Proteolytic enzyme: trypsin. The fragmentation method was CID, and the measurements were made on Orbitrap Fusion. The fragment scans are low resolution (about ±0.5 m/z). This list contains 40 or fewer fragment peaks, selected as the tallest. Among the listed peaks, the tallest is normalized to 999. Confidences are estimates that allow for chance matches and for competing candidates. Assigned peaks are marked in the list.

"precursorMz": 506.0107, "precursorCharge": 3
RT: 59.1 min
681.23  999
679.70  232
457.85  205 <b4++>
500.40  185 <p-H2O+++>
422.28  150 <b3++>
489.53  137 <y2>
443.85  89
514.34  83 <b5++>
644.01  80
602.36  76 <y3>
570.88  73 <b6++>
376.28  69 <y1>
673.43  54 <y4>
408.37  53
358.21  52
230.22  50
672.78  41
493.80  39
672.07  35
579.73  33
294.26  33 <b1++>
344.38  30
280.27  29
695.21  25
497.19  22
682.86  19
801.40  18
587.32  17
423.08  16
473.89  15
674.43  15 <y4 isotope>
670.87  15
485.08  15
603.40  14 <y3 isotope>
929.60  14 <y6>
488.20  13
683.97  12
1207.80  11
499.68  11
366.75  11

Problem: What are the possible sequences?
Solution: [+229.1629]-K[+229.1629]QQALLK[+229.1629] [0.99]